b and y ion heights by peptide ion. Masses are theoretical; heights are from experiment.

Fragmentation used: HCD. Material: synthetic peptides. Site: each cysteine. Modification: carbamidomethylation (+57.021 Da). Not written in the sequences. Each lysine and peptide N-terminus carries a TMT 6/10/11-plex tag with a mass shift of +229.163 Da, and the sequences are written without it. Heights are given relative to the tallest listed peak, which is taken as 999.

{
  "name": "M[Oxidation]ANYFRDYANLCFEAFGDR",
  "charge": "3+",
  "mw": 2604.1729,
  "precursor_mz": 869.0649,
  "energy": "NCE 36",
  "mz": [175.119, 290.146, 347.167, 377.206, 494.236, 514.763, 565.273, 572.276, 694.315, 725.349, 746.348, 802.890, 841.384, 872.417, 882.905, 940.923, 1001.415, 1020.961, 1022.455, 1079.476, 1114.499, 1114.995, 1228.542, 1299.579, 1462.642, 1577.669],
  "rel": [999, 30, 80, 40, 90, 40, 480, 40, 130, 100, 60, 70, 250, 40, 70, 50, 380, 60, 30, 110, 360, 420, 210, 150, 150, 80],
  "annotation": ["y1", "y2", "y3", "b1", "y4", "b6^2", "y5", "b7^2", "y6", "b4", "b10^2", "b11^2", "y7", "b5", "b12^2", "y15^2", "y8", "b14^2", "y16^2", "y17^2", "y9", "y18^2", "y10", "y11", "y12", "y13"]
}

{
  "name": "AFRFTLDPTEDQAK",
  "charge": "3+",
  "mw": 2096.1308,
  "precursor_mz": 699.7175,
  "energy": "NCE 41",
  "mz": [301.207, 302.692, 376.226, 376.276, 426.750, 447.313, 448.276, 483.292, 540.806, 575.371, 604.377, 704.377, 761.891, 819.441, 852.493, 920.489, 1017.541, 1080.604],
  "rel": [140, 130, 30, 709, 70, 270, 60, 70, 999, 230, 20, 20, 40, 70, 50, 40, 120, 120],
  "annotation": ["b1", "b3^2", "b4^2", "y1", "b5^2", "y2", "b2", "b6^2", "b7^2", "y3", "b3", "b10^2", "b11^2", "y5", "b5", "y6", "y7", "b7"]
}

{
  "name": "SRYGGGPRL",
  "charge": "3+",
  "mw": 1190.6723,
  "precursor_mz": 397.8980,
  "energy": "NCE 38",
  "mz": [132.102, 193.132, 221.642, 237.155, 250.153, 288.203, 317.202, 318.687, 347.198, 375.708, 385.256, 404.219, 438.246, 442.277, 499.299, 556.320, 719.383, 750.410, 807.431, 904.484],
  "rel": [70, 70, 30, 260, 10, 30, 120, 10, 20, 90, 120, 999, 30, 100, 230, 440, 160, 10, 20, 20],
  "annotation": ["y1", "y3^2", "y4^2", "b2^2", "y5^2", "y2", "b1", "b3^2", "b4^2", "b5^2", "y3", "b6^2", "y8^2", "y4", "y5", "y6", "y7", "b5", "b6", "b7"]
}

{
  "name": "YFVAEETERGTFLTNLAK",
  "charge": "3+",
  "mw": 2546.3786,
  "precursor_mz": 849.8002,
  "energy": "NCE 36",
  "mz": [376.276, 388.247, 393.234, 447.313, 540.302, 560.397, 639.370, 674.440, 675.409, 677.846, 706.356, 710.407, 739.930, 756.880, 775.488, 790.454, 830.414, 839.450, 854.975, 886.956, 888.572, 919.497, 937.480, 955.015, 968.493, 994.502, 1004.549, 1035.640, 1051.044, 1069.540, 1078.083, 1086.562, 1136.688, 1193.709, 1198.583, 1772.906],
  "rel": [979, 20, 999, 889, 799, 390, 629, 420, 500, 270, 30, 440, 70, 60, 669, 420, 180, 559, 390, 140, 310, 160, 120, 569, 529, 450, 450, 210, 280, 270, 899, 300, 80, 350, 260, 30],
  "annotation": ["y1", "y5^2", "b1", "y2", "b2", "y3", "b3", "y4", "y10^2", "b9^2", "b10^2", "b4", "y11^2", "b11^2", "y5", "y12^2", "b12^2", "b5", "y13^2", "b13^2", "y6", "y14^2", "b14^2", "y15^2", "b6", "b15^2", "y16^2", "y7", "b16^2", "b7", "y17^2", "b17^2", "y8", "y9", "b8", "b13"]
}

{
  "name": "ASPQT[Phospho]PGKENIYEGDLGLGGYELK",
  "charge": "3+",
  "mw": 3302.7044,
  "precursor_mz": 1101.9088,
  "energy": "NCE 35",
  "mz": [301.207, 376.276, 388.239, 489.360, 613.351, 618.402, 653.352, 717.873, 774.895, 781.466, 831.437, 838.487, 878.472, 895.509, 1065.614, 1178.698, 1255.681, 1293.725, 1350.747, 1479.789, 1642.853],
  "rel": [529, 999, 959, 460, 340, 280, 80, 100, 100, 130, 150, 320, 80, 679, 490, 450, 879, 100, 300, 120, 120],
  "annotation": ["b1", "y1", "b2", "y2", "b4", "y3", "b8^2", "b9^2", "b10^2", "y4", "b11^2", "y5", "y14^2", "y6", "y8", "y9", "y19^2", "y10", "y11", "y12", "y13"]
}

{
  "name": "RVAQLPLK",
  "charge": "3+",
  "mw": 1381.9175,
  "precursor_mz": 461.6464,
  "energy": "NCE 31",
  "mz": [193.639, 243.174, 278.692, 293.710, 342.721, 350.252, 376.276, 386.271, 399.263, 447.790, 489.360, 504.332, 556.377, 586.413, 684.435, 699.497, 797.519, 827.555, 898.592, 1007.656],
  "rel": [50, 10, 80, 450, 460, 30, 360, 40, 410, 140, 300, 70, 60, 999, 180, 80, 150, 10, 20, 20],
  "annotation": ["b1^2", "b2^2", "b3^2", "y3^2", "b4^2", "y4^2", "y1", "b1", "b5^2", "b6^2", "y2", "b7^2", "b3", "y3", "b4", "y4", "b5", "y5", "y6", "b7"]
}

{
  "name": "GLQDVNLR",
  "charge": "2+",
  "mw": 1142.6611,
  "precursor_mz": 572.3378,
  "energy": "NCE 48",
  "mz": [175.119, 287.192, 288.203, 400.276, 402.246, 501.314, 528.334, 616.341, 643.361, 742.430, 744.400, 856.473, 857.484],
  "rel": [739, 569, 150, 509, 60, 300, 290, 30, 999, 30, 10, 30, 20],
  "annotation": ["y1", "b1", "y2", "b2", "y3", "y4", "b3", "y5", "b4", "b5", "y6", "b6", "y7"]
}

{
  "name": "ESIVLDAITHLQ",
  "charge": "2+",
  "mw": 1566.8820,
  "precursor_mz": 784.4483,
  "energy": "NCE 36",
  "mz": [147.076, 359.213, 397.219, 446.245, 498.267, 559.329, 654.872, 658.397, 711.414, 771.481, 886.508, 957.545, 1070.630, 1171.677],
  "rel": [80, 70, 210, 110, 70, 400, 290, 509, 320, 250, 869, 999, 330, 539],
  "annotation": ["y1", "b1", "y3", "b2", "y4", "b3", "b10^2", "b4", "b11^2", "b5", "b6", "b7", "b8", "b9"]
}

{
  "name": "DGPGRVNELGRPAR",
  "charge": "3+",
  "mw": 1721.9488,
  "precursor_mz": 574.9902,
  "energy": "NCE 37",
  "mz": [175.119, 335.211, 343.209, 345.197, 356.701, 402.219, 499.271, 527.778, 584.320, 612.830, 661.376, 689.887, 690.881, 739.407, 774.926],
  "rel": [400, 200, 200, 799, 200, 100, 200, 300, 100, 200, 100, 999, 300, 100, 400],
  "annotation": ["y1", "y6^2", "y3", "b1", "b5^2", "b2", "b3", "b8^2", "b9^2", "b10^2", "y12^2", "y13^2", "b11^2", "b12^2", "b13^2"]
}

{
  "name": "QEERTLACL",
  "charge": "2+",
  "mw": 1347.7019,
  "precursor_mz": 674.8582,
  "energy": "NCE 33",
  "mz": [132.102, 292.133, 358.229, 363.170, 386.711, 437.235, 476.254, 487.271, 493.777, 529.296, 577.301, 609.311, 616.314, 733.403, 772.415, 862.445, 986.547, 991.488, 1057.584],
  "rel": [50, 979, 450, 170, 330, 240, 180, 699, 310, 519, 30, 999, 350, 280, 70, 480, 50, 240, 100],
  "annotation": ["y1", "y2", "b1", "y3", "b4^2", "b5^2", "y4", "b2", "b6^2", "b7^2", "y5", "b8^2", "b3", "y6", "b4", "y7", "b6", "y8", "b7"]
}

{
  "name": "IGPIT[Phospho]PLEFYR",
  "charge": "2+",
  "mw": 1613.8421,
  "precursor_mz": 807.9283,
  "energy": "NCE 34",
  "mz": [175.119, 338.182, 343.254, 400.276, 485.251, 497.328, 610.413, 614.293, 824.430, 1001.563, 1130.606, 1272.602],
  "rel": [200, 50, 490, 270, 230, 20, 110, 70, 999, 30, 30, 30],
  "annotation": ["y1", "y2", "b1", "b2", "y3", "b3", "b4", "y4", "y6", "b7", "b8", "y10"]
}

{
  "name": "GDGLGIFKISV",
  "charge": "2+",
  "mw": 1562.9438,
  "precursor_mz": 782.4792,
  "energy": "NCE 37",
  "mz": [287.192, 402.219, 459.240, 572.324, 623.882, 629.346, 675.460, 680.424, 723.940, 742.430, 822.529, 889.498, 935.613, 992.634, 1105.718, 1162.740, 1277.767],
  "rel": [80, 569, 140, 190, 999, 260, 180, 410, 260, 260, 190, 160, 30, 120, 30, 210, 30],
  "annotation": ["b1", "b2", "b3", "b4", "b8^2", "b5", "y4", "b9^2", "b10^2", "b6", "y5", "b7", "y6", "y7", "y8", "y9", "y10"]
}